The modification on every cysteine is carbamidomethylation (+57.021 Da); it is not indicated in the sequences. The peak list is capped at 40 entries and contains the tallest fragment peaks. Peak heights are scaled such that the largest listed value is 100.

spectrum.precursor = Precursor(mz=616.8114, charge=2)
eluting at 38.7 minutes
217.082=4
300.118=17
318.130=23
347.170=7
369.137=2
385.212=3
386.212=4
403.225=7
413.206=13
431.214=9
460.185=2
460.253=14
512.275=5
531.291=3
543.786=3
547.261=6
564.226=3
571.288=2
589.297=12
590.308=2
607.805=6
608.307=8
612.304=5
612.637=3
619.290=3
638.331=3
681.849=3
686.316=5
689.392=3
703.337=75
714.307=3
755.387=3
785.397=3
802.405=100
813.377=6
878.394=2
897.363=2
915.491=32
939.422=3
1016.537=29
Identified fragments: y3 +GDR 347.17 | y4 +L 460.25 | y5 +E 589.30 | y6 +N 703.34 | y7 +V 802.41 | y8 +I 915.49 | y9 +T 1016.54 | b2 +SE 217.08 | b3 +T 318.13 | b4 +I 431.21 | y5-H2O 571.29 | y6-NH3 686.32 | b3-H2O 300.12 | b4-H2O 413.21 | b5-H2O 512.28 | precursor-H2O^2 607.81 | precursor-H2O^2 iso1 608.31
Ranked matches:
- SETIVNELGDR [confident, 99%]
Chemical formula: C50H85N15O21
Precursor error: +3.1 ppm
Share of listed intensity explained: 83%
Bond coverage: 7 of 10
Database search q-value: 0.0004
Residues the ladder does not order: S1-E2, G9-R11

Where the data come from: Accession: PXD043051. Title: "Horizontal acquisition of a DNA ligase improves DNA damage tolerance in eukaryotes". The biological source of the sample is Adineta vaga. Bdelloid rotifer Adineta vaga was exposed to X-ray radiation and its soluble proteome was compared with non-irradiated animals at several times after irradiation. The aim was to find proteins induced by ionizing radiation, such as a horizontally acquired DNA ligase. The sample: material: whole animal soluble protein extract. Cleavage enzyme: trypsin. Mass spectrometer used: timsTOF Pro.